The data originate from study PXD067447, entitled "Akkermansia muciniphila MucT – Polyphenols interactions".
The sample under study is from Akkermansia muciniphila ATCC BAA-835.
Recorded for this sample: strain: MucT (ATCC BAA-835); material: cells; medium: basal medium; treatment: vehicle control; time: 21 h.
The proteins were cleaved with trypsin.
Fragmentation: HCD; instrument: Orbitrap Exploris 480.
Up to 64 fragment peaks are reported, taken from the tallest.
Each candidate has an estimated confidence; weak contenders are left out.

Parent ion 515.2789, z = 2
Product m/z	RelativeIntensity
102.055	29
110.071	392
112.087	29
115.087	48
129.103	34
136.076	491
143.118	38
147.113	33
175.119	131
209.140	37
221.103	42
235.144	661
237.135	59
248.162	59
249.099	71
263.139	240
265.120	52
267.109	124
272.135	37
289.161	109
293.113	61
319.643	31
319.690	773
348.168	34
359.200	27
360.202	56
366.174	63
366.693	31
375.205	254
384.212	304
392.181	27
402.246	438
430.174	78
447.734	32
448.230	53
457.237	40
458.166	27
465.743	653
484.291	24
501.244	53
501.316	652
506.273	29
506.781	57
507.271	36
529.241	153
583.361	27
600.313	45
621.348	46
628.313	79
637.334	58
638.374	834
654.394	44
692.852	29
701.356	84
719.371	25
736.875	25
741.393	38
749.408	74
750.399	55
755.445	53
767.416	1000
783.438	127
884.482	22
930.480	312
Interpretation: VYEHVLNR
Match probability: 99%
Modifications: none
Error: +2.8 ppm
Neutral mass: 1028.543 Da
Order not fixed by the main ion series: none
Explained peaks:
102.055: immonium E
110.071: immonium H
112.087: immonium R-NH3
136.076: immonium Y
175.119: y1
209.140: HV-CO internal
235.144: a2
237.135: HV internal
249.099: EH-H2O internal
263.139: b2
265.120: YE-CO internal
267.109: EH internal
272.135: y2-NH3
289.161: y2
293.113: YE internal
319.690: y5²⁺
375.205: y6-H2O²⁺
384.212: y6²⁺
392.181: b3
402.246: y3
430.174: YEH internal
465.743: y7²⁺
484.291: y4-NH3
501.244: a4
501.316: y4
506.273: precursor-H2O²⁺
529.241: b4
600.313: a5
621.348: y5-NH3
628.313: b5
638.374: y5
741.393: b6
749.408: y6-H2O
767.416: y6
930.480: y7